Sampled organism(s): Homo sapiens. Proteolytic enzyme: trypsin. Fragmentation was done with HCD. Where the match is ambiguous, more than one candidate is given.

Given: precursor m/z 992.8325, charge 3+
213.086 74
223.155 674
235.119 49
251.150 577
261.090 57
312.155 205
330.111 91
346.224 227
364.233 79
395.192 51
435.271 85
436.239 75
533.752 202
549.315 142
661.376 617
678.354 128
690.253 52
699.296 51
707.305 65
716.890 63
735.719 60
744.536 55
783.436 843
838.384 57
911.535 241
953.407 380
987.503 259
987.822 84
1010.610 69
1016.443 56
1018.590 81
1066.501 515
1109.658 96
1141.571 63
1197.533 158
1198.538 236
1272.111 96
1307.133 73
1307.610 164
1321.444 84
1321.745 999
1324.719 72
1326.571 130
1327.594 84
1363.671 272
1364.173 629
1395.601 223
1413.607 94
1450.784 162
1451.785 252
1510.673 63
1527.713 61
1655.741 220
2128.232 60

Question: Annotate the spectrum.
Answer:
y(12) 1321.745
y(7) 783.436
a(2) 223.155
y(24)^2 iso1 1364.173
y(12)^2 661.376
b(2) 251.150
b(9) 1066.501
b(8) 953.407
y(24)^2 1363.671
y(13) iso1 1451.785
y(8) 911.535
b(3)-H2O 346.224
b(12)-H2O 1395.601
b(14) 1655.741
internal PDV 312.155
b(9)^2 533.752
y(13) 1450.784
b(10) 1197.533
b(5) 549.315
b(11) 1326.571
b(6) 678.354
y(10) 1109.658
b(12) 1413.607
b(4) 435.271
b(3) 364.233
y(4) 436.239
internal PD 213.086
y(23)^2 1307.133
y(9) 1010.610
b(12)^2 707.305
y(20)-NH3^2 1141.571
y(13)-H2O^2 716.890
internal ME 261.090
b(7) 838.384
internal PH 235.119

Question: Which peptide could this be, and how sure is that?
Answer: HILANEC(cam)DLMESIEPDVVKPHLTSTK
P(correct): 99%